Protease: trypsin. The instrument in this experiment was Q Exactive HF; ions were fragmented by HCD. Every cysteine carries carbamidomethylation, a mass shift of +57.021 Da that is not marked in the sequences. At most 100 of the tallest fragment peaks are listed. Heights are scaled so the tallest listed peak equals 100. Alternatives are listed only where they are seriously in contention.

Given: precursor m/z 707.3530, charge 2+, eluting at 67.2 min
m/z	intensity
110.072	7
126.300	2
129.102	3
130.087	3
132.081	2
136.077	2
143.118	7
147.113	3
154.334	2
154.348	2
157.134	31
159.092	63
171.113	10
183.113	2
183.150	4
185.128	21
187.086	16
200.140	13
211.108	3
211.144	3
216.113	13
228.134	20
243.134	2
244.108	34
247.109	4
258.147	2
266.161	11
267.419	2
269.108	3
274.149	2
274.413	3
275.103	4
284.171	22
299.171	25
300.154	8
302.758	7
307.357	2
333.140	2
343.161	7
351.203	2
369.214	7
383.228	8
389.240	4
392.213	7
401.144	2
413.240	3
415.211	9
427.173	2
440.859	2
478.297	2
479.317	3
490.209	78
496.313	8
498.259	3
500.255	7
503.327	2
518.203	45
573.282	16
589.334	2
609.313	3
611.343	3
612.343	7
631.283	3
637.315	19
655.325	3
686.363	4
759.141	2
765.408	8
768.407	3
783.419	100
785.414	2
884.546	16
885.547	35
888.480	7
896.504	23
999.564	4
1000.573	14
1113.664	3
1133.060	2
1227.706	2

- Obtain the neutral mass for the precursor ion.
  Applying (m/z − 1.00728) × 2 yields 1412.691 Da.

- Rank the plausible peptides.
  [Gln->pyro-Glu]-QYGWLPISAMHK (99%)

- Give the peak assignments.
  147.113 = y1; 284.171 = y2; 415.211 = y3; 573.282 = y5; 686.363 = y6; 783.419 = y7; 392.213 = y7²⁺; 896.504 = y8; 275.103 = b2; 518.203 = b4; 631.283 = b5; 129.102 = y1-H2O; 130.087 = y1-NH3; 266.161 = y2-H2O; 765.408 = y7-H2O; 247.109 = a2; 490.209 = a4; 369.214 = internal PISA; 427.173 = internal SAMH; 500.255 = internal PISAM; 637.315 = internal PISAMH; 110.072 = immonium H; 136.077 = immonium Y; 159.092 = immonium W
Likely also present: AVEILADIIQNSK, 2+, precursor 707.40. Ions: 171.113 = b2; 300.154 = b3; 413.240 = b4; 589.334 = y5; 888.480 = y8